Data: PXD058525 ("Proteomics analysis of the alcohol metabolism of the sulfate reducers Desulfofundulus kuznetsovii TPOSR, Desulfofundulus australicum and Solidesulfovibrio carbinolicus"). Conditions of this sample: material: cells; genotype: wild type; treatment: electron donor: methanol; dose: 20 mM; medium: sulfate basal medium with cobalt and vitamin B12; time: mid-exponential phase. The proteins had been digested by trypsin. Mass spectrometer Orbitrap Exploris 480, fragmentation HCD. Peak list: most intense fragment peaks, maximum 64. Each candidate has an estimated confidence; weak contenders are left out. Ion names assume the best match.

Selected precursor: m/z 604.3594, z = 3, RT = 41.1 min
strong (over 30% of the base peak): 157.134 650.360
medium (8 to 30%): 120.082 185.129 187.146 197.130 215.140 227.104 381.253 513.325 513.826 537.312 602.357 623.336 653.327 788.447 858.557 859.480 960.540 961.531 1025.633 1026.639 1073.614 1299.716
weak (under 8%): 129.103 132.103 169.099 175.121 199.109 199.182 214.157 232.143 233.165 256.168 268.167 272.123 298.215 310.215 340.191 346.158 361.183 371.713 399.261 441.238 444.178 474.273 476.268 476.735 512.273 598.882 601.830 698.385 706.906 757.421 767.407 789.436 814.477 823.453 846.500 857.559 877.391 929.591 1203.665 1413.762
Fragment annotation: a2 at 157.134 | y1 at 175.121 | b2 at 185.129 | int(LT-28) at 187.146 | int(LT-18) at 197.130 | int(PE-28) at 199.109 | int(LT) at 215.140 | int(PE) at 227.104 | y2 at 232.143 | b3 at 298.215 | int(IPE) at 340.191 | y3 at 361.183 | b4-18 at 381.253 | b4 at 399.261 | int(TIPE) at 441.238 | y4 at 474.273 | int(PEITA) at 512.273 | y9^2 at 537.312 | y10^2 at 601.830 | y5 at 602.357 | y11^2 at 650.360 | y12-17^2 at 698.385 | y12^2 at 706.906 | y13^2 at 757.421 | y6 at 788.447 | y7 at 859.480 | y8 at 960.540 | y9 at 1073.614 | y11 at 1299.716
Putative peptide: ALLTIPEITAWKIEGR (confidence 99%)
Modified residues: none | Formula: C84H139N21O23 | Calculated mass: 1810.0353 Da | Error: +11.6 ppm | Measured neutral mass: 1810.056 Da | Residues the ladder does not order: A1-L2